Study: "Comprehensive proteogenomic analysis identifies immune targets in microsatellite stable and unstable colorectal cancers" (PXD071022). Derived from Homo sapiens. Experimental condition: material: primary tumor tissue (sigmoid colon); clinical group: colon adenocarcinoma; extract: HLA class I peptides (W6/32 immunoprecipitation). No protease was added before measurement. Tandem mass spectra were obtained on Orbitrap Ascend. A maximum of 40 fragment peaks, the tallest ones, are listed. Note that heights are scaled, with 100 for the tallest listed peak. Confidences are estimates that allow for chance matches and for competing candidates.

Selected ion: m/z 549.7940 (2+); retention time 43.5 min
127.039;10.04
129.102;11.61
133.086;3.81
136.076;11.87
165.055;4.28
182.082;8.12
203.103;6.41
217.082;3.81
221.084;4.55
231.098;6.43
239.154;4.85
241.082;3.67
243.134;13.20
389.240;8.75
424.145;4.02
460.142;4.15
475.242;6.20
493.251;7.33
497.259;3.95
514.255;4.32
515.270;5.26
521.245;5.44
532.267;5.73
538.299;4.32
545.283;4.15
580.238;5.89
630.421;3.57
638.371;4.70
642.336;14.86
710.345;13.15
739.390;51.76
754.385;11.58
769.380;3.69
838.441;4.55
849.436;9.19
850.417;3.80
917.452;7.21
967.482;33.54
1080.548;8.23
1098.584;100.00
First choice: [Gln->pyro-Glu]-QENNKIKEL
Probability correct: 0.99
Molecular formula: C47H79N13O17 | Theoretical neutral mass: 1097.5717 Da | Error: +1.6 ppm | Share of listed intensity explained: 45% | Backbone bonds with an ion: 5 of 8 | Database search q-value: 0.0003 | Protein: Filamin A-interacting protein 1-like (FILIP1L, Q4L180) | Order not fixed by the main ion series: Q1-E2, K5-I6
Labelled peaks: {"y(3)": 389.240, "y(5)": 630.421, "b(2)": 241.082, "b(6)": 710.345, "b(7)": 838.441, "b(8)": 967.482, "y(2)-H2O": 243.134, "b(5)-NH3": 580.238, "b(8)-H2O++": 475.242, "prec": 1098.584}